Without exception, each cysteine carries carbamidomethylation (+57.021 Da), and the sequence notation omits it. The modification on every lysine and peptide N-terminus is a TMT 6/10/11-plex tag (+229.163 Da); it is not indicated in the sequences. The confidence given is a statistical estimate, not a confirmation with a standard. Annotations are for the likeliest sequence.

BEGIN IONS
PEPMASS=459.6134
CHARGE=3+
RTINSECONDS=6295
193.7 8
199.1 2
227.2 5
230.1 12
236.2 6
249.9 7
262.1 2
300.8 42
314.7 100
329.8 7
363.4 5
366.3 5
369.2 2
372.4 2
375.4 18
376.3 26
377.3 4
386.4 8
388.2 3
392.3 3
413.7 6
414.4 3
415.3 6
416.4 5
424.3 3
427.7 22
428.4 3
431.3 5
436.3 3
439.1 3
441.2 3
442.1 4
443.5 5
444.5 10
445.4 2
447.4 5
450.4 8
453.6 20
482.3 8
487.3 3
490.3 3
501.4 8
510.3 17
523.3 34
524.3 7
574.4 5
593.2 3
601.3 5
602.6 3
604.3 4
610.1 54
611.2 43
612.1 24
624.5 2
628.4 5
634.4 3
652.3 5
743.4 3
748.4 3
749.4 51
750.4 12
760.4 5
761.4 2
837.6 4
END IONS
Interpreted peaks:
b3 2+ 314.7
y4 2+ 375.4
y1 376.3
y1 13C 377.3
b1 386.4
b5 2+ 427.7
precursor-H2O 3+ 453.6
b2-NH3 482.3
y2 523.3
y2 13C 524.3
b3 628.4
y3 652.3
y4 749.4
y4 13C 750.4
Candidate peptides:
1. RLEPEFK (confidence 99%)
Modified residues: only the fixed ones; Elemental formula: C58[13C]8H107N13[15N]2O16; Theoretical neutral mass: 1375.8229 Da; Mass error: -3.3 ppm; Explained intensity: 46%; Cleavages seen: 5 of 6; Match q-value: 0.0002

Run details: Source species: Rattus norvegicus. Sample conditions: strain: Han Wistar (RjHan:WI); time: 12 weeks on diet; diet: CDAA and CSAA animals mixed in one TMT plex. Digestion of the proteins employed trypsin. Precursors were fragmented using CID; instrument: Orbitrap Fusion Lumos. Fragment m/z values are accurate only to about 0.5.